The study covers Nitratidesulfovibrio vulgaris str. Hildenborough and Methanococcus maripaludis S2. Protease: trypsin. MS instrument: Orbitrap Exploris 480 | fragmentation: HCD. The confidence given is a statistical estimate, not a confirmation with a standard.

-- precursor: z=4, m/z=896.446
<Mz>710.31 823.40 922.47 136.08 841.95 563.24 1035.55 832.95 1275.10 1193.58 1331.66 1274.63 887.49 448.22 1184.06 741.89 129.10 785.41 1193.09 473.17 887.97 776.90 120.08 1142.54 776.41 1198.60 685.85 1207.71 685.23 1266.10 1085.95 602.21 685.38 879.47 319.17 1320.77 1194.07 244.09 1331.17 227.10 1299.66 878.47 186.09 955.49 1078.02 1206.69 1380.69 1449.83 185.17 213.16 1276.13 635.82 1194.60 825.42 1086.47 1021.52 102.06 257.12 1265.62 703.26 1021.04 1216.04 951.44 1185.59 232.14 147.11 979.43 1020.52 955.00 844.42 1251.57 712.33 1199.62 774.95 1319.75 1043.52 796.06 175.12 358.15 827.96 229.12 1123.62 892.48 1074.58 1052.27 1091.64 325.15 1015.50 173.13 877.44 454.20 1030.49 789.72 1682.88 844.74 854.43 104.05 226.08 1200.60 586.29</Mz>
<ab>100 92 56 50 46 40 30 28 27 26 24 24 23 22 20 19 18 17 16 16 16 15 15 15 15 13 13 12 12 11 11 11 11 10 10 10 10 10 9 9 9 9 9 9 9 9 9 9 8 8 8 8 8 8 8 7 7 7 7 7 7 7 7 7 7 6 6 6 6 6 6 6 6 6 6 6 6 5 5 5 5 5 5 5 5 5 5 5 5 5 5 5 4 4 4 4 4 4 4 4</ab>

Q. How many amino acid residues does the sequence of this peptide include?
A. It contains 31 residues.

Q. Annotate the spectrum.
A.
102.06  E immonium
104.05  M immonium
120.08  F immonium
136.08  Y immonium
175.12  y1
185.17  VL-CO internal
213.16  VL internal
227.10  PE internal
232.14  y2
319.17  y3
358.15  PEM internal
448.22  y4
563.24  y5
602.21  PEMDE internal
635.82  b11++
703.26  PEMDET internal
710.31  y6
741.89  b13++
776.41  b14-H2O++
776.90  b14-NH3++
785.41  b14++
823.40  y7
832.95  b15-H2O++
841.95  b15++
922.47  y8
955.00  b17++
1020.52  b18++
1035.55  y9
1184.06  b21-H2O++
1193.09  b21++
1193.58  b21++ isotope
1265.62  b22-H2O++
1266.10  b22-NH3++
1299.66  y11
1380.69  b24++

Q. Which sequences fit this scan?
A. KEYKHPAGLMDVLSIPEMDETYLVLFDESGR (near certain, 99%)

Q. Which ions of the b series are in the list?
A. b11, b13, b14, b15, b17, b18, b21 and b24.

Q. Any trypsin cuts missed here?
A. 2, after K1 and K4.

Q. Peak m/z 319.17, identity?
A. Identity of m/z 319.17: y3 - the last 3 residues (SGR), charge 1+.